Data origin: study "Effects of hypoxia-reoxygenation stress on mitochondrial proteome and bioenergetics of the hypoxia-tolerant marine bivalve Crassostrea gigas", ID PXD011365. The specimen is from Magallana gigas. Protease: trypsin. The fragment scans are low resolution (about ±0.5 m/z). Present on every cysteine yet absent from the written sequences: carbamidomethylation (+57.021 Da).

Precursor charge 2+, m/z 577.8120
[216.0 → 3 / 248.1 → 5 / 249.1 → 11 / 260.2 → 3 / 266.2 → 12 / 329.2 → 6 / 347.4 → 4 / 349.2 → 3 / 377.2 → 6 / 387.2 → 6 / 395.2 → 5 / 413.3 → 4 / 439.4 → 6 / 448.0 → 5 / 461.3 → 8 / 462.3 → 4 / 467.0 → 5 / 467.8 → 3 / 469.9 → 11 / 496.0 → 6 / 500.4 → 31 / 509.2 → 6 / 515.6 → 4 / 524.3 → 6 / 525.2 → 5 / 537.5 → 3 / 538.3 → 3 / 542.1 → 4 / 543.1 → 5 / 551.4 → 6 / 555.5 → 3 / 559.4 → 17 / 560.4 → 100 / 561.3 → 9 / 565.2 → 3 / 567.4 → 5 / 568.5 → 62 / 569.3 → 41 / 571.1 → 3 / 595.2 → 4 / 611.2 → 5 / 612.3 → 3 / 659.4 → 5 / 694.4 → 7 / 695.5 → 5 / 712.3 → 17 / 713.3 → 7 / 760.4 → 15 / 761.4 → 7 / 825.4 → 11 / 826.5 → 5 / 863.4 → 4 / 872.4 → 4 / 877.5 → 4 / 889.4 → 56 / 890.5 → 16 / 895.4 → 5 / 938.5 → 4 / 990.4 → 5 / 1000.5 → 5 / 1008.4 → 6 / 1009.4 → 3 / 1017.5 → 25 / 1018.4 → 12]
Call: HQETVVNSLK - confident
Chemical formula: C49H83N15O17
Bonds covered: 9 of 9
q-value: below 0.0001
Observed mass: 1153.609 Da
Identified fragments:
[216.0 → 3 [?] / 248.1 → 5 [b2-H2O] / 249.1 → 11 [b2-NH3] / 260.2 → 3 [y2] / 266.2 → 12 [b2] / 329.2 → 6 [y3-H2O] / 347.4 → 4 [y3] / 349.2 → 3 [?] / 377.2 → 6 [b3-H2O] / 387.2 → 6 [?] / 395.2 → 5 [b3] / 413.3 → 4 [?] / 439.4 → 6 [?] / 448.0 → 5 [?] / 461.3 → 8 [y4] / 462.3 → 4 [?] / 467.0 → 5 [?] / 467.8 → 3 [?] / 469.9 → 11 [?] / 496.0 → 6 [?] / 500.4 → 31 [y9-H2O^2] / 509.2 → 6 [?] / 515.6 → 4 [?] / 524.3 → 6 [?] / 525.2 → 5 [?] / 537.5 → 3 [?] / 538.3 → 3 [?] / 542.1 → 4 [?] / 543.1 → 5 [?] / 551.4 → 6 [?] / 555.5 → 3 [?] / 559.4 → 17 [?] / 560.4 → 100 [y5] / 561.3 → 9 [y5+i] / 565.2 → 3 [?] / 567.4 → 5 [?] / 568.5 → 62 [p-H2O^2] / 569.3 → 41 [?] / 571.1 → 3 [?] / 595.2 → 4 [b5] / 611.2 → 5 [?] / 612.3 → 3 [?] / 659.4 → 5 [y6] / 694.4 → 7 [b6] / 695.5 → 5 [?] / 712.3 → 17 [?] / 713.3 → 7 [?] / 760.4 → 15 [y7] / 761.4 → 7 [y7+i] / 825.4 → 11 [?] / 826.5 → 5 [?] / 863.4 → 4 [?] / 872.4 → 4 [?] / 877.5 → 4 [b8-H2O] / 889.4 → 56 [y8] / 890.5 → 16 [y8+i] / 895.4 → 5 [b8] / 938.5 → 4 [?] / 990.4 → 5 [b9-H2O] / 1000.5 → 5 [y9-NH3] / 1008.4 → 6 [b9] / 1009.4 → 3 [b9+i] / 1017.5 → 25 [y9] / 1018.4 → 12 [y9+i]]